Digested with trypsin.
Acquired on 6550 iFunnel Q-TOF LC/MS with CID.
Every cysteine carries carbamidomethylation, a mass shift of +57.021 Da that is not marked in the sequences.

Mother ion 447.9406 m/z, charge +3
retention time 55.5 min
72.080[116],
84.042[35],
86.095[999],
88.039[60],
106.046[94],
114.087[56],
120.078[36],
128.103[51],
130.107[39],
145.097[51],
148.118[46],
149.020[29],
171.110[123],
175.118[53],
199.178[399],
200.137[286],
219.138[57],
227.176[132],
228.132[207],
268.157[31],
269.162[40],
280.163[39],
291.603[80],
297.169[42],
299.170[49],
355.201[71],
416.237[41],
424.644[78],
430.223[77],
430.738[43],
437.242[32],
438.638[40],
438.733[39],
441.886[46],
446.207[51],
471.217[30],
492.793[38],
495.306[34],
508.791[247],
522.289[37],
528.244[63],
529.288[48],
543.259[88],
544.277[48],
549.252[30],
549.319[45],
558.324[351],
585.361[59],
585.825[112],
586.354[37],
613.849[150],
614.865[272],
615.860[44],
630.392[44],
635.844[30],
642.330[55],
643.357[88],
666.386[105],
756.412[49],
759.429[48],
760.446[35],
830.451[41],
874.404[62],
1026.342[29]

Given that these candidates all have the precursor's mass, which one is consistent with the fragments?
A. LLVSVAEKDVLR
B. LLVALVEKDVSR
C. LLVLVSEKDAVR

Candidate A. b and y ions matched to peaks: 7 for A, 5 for B and 5 for C.

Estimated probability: 99%
Peaks accounted for: immonium V = 72.08 | immonium L/I = 86.10 | immonium D = 88.04 | y1+ = 175.12 | a2+ = 199.18 | b2+ = 227.18 | y9++ = 508.79 | y10-H2O++ = 549.32 | y10++ = 558.32 | y11++ = 614.87 | y5+ = 630.39 | y6+ = 759.43